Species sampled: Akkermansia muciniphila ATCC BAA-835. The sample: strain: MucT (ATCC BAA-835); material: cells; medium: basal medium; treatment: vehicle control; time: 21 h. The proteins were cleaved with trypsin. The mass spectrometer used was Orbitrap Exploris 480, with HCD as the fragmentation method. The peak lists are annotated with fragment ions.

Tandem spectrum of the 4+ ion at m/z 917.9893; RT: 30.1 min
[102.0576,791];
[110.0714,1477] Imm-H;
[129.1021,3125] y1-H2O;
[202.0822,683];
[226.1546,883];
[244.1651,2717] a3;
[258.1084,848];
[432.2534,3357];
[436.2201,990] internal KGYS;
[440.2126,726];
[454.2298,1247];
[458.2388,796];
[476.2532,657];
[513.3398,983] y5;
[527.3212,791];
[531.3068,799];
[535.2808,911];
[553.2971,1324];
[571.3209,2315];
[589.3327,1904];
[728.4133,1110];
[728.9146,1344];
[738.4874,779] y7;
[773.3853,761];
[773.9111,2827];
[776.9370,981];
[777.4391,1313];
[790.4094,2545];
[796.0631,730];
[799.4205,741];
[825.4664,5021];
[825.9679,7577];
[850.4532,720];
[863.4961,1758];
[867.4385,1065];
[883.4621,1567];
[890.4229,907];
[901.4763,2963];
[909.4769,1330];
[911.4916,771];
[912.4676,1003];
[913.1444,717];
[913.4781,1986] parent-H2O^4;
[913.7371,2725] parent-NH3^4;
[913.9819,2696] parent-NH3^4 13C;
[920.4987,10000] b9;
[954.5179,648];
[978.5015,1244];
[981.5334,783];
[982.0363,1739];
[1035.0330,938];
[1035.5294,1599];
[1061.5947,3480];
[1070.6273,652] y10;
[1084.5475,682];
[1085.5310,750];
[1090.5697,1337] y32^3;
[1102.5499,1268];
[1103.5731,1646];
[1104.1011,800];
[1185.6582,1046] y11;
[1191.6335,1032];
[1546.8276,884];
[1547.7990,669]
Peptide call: GTLKGYSVNAASEGKDALGEVTVHVDFGQPKPIVGK
Posterior probability: 0.60
Neutral mass: 3667.928 Da
Apparently also in the isolation window: SNPPPPSIPGGTPPPPSIPTPPAAPSVPK/3 at m/z 917.83, with b2 202.0822, y5 527.3212, b8 790.4094, y9 863.4961, y11 1061.5947, b12 1102.5499